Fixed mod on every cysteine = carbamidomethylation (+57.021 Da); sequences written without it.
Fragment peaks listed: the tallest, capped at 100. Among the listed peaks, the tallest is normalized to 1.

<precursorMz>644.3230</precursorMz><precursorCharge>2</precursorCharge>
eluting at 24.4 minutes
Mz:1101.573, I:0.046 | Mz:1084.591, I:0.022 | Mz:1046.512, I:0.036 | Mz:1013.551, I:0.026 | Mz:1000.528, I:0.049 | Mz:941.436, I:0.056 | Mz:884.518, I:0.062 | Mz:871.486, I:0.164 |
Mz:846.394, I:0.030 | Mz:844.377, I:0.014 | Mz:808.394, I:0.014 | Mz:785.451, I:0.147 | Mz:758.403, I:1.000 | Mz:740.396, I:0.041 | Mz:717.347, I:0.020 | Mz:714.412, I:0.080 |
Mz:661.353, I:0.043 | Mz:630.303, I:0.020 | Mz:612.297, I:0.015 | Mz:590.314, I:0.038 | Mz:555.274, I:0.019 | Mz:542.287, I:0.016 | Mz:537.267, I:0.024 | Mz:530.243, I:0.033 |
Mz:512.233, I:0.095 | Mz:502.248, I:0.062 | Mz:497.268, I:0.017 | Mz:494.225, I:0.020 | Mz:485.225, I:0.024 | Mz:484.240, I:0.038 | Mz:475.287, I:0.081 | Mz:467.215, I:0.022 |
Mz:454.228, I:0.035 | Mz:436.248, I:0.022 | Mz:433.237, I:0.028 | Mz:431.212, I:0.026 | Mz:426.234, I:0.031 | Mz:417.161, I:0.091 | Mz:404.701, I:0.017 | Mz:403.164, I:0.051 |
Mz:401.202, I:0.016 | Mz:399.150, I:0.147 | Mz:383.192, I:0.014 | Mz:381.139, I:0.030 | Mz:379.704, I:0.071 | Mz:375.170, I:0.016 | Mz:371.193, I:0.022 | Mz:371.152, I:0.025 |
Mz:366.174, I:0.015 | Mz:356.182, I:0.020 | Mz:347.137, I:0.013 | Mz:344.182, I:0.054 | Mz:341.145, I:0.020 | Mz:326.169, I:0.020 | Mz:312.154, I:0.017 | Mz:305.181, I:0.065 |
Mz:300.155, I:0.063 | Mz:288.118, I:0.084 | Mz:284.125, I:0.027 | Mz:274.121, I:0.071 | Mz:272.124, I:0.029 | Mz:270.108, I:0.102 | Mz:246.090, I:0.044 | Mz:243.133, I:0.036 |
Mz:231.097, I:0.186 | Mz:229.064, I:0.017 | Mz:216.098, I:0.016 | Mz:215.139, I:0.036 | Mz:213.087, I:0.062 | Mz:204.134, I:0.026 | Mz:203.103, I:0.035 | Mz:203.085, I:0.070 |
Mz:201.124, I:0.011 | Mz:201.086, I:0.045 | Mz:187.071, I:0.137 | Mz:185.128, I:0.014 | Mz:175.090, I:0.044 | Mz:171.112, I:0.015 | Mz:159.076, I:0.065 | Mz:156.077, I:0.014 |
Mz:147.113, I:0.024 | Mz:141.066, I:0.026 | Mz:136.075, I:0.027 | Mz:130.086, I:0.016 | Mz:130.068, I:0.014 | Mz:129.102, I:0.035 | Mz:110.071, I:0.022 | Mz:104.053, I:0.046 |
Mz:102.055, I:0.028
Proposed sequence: GETELPADGLTGK, almost certain
PTMs: none; Calculated monoisotopic mass: 1286.6354 Da; Precursor mass error: -3.1 ppm; Matched intensity: 67%; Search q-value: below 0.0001; Protein: Inosine-5'-monophosphate dehydrogenase (NEZAVI_LOCUS9695, A0A9P0HEF7); Protein positions: 2-14; Neutral mass: 1286.631 Da
Ions assigned: Imm-E at 102.055; y1-H2O at 129.102; y1-NH3 at 130.086; y1 at 147.113; a2 at 159.076; internal-GL at 171.112; b2 at 187.071; internal-ET-CO at 203.103; y2 at 204.134; internal-ET-H2O at 213.087; internal-LT at 215.139; internal-ET at 231.097; internal-EL at 243.133; b3-H2O at 270.108; internal-PAD at 284.125; b3 at 288.118; y3 at 305.181; internal-TEL-H2O at 326.169; internal-PADG at 341.145; internal-TEL at 344.182; y8-NH3++ at 371.193; y8++ at 379.704; b4-H2O at 399.150; b4 at 417.161; y9++ at 436.248; internal-PADGL at 454.228; y5 at 475.287; a5 at 502.248; b5-H2O at 512.233; b5 at 530.243; y11-H2O++ at 542.287; internal-PADGLT at 555.274; y6 at 590.314; y7 at 661.353; y8-H2O at 740.396; y8 at 758.403; y9 at 871.486; y10 at 1000.528; y11 at 1101.573

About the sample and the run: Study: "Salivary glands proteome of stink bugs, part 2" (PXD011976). The sample was obtained from Nezara viridula. Conditions of this sample: material: salivary glands; sex and stage: mature female; extract: soluble protein extract, trypsin digest. The protease here was trypsin. Instrument: Q Exactive Plus.